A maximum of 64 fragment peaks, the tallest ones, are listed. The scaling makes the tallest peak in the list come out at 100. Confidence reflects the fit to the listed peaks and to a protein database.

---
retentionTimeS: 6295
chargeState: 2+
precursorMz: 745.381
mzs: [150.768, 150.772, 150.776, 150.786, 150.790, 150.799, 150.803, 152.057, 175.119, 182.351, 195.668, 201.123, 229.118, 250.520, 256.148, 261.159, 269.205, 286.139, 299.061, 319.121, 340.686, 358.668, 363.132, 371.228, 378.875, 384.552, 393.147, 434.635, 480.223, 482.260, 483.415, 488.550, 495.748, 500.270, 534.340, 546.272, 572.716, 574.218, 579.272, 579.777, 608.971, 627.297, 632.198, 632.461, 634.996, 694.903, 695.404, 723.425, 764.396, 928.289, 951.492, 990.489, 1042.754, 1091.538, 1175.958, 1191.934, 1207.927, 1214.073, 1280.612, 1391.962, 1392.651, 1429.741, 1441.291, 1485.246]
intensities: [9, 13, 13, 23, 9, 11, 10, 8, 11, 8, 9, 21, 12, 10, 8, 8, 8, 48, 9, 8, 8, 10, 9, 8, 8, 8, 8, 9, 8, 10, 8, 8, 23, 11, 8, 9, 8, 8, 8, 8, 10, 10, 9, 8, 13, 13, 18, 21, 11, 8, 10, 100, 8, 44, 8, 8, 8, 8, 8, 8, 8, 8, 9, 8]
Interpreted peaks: y1 at 175.119, a2 at 201.123, b2 at 229.118, b3 at 286.139, b5-H2O at 482.260, y8 2+ at 495.748, b5 at 500.270, y4 at 534.340, y9 2+ at 546.272, y6 at 764.396, y8 at 990.489, y9 at 1091.538
Best hit: DLGLTPEDDFVLR
Conf.: confident
Mods: none
Elemental formula: C66H104N16O23
Bonds covered: 7 of 12
Neutral mass: 1488.747 Da
Stretches of unproven order: D1-L2, P6-E7, F10-L12

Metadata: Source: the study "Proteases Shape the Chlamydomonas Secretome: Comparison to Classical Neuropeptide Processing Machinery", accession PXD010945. Sample species: Chlamydomonas reinhardtii. Recorded for this sample: material: soluble secretome of mating gametes; extract: SDS-PAGE gel slice, tryptic digest. enzyme=trypsin. Acquisition instrument: Orbitrap Fusion.